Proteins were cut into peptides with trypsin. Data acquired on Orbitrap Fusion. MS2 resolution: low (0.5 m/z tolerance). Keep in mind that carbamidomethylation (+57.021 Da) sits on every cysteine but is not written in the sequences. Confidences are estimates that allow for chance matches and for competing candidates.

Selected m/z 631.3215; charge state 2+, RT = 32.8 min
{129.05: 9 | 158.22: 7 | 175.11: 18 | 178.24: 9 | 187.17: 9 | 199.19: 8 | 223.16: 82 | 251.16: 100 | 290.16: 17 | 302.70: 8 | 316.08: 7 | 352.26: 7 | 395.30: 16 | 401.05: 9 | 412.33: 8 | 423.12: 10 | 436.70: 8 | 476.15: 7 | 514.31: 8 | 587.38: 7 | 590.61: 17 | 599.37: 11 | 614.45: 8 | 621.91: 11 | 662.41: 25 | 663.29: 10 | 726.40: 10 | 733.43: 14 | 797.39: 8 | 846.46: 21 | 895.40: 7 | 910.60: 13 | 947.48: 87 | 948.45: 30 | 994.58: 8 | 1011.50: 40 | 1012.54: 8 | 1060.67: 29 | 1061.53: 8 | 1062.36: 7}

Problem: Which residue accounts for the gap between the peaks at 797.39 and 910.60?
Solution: A residue mass of 113.08, that of leucine or isoleucine (L/I), matches the observed gap of 113.21.

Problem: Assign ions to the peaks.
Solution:
y1 +R	175.11
y4 +PGM[Oxidation]	476.15
y6 +SY	726.40
y7 +A	797.39
y8 +L	910.60
y9 +T	1011.50
b2 +HL	251.16
b3 +T	352.26
y1-NH3	158.22
y9-NH3	994.58
a2	223.16
y9 M+1	1012.54

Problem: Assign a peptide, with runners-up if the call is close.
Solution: {"HLTLASYPGM[Oxidation]R": 0.99}